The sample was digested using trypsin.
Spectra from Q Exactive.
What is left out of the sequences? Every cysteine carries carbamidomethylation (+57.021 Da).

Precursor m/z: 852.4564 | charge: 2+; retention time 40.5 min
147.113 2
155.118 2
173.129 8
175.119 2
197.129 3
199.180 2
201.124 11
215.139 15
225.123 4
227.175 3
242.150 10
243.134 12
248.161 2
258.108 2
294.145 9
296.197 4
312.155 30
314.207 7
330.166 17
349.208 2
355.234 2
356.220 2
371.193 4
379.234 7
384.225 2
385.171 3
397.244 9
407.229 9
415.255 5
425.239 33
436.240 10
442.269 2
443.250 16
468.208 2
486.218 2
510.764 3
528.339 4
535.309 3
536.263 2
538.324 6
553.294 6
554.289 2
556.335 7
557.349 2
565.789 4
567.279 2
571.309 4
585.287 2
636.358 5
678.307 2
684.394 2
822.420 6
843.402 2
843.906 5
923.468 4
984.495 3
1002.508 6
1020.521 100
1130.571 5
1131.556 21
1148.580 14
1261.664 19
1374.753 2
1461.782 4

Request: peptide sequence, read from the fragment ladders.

Taking the precursor at m/z 852.4564 with its charge of 2+, we get a neutral mass of 1702.898 Da.

Reading the y ions from the C-terminus, with water plus a proton (19.018) as the start:
y1 147.113: +128.095 = K
y2 248.161: +101.048 = T
y3 349.208: +101.047 = T
y4 436.240: +87.032 = S
y5 535.309: +99.069 = V
y6 636.358: +101.049 = T
y? 822.420: +186.062 = a gap that could be W, or A + D, or E + G
y? 923.468: +101.048 = T
y? 1020.521: +97.053 = P
y? 1148.580: +128.059 = Q
y? 1261.664: +113.084 = L/I
y? 1374.753: +113.089 = L/I
y? 1461.782: +87.029 = S
Last y ion to MH+: 242.12 = a gap that could be E + L/I, or K + N

b series read N-terminus first; origin at a proton (1.007):
b2 243.134: +242.127 = a gap that could be E + L/I, or K + N
b3 330.166: +87.032 = S
b4 443.250: +113.084 = L/I
b5 556.335: +113.085 = L/I
b6 684.394: +128.059 = Q

Reading, N- to C-terminus: <242.127>SLLQPT<186.062>TVSTTK (unresolved stretches are given as masses). I and L are not distinguished.

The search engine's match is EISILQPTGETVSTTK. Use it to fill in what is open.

- EI: calculated 242.127, observed 242.127
- GE: calculated 186.064, observed 186.062
Total: 1702.899 Da calculated, 1702.898 Da from the precursor.

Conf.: 0.99
Annotated peaks: {"y1": 147.113, "internal-IS-CO": 173.129, "internal-IL-CO": 199.180, "internal-IS": 201.124, "a2": 215.139, "b2-H2O": 225.123, "internal-IL": 227.175, "internal-LQ": 242.150, "b2": 243.134, "y2": 248.161, "internal-ISI-H2O": 296.197, "b3-H2O": 312.155, "internal-ISI": 314.207, "b3": 330.166, "y3": 349.208, "internal-ILQ": 355.234, "internal-PTGE": 385.171, "a4": 415.255, "b4-H2O": 425.239, "y4": 436.240, "internal-SILQ": 442.269, "b4": 443.250, "internal-PTGET": 486.218, "y10²⁺": 510.764, "a5": 528.339, "y5": 535.309, "b5-H2O": 538.324, "b5": 556.335, "b5 M+1": 557.349, "y11-H2O²⁺": 565.789, "internal-PTGETV": 585.287, "y6": 636.358, "b6": 684.394, "y8": 822.420, "y9": 923.468, "y10-H2O": 1002.508, "y10": 1020.521, "y11-H2O": 1130.571, "y11-NH3": 1131.556, "y11": 1148.580, "y12": 1261.664, "y13": 1374.753, "y14": 1461.782}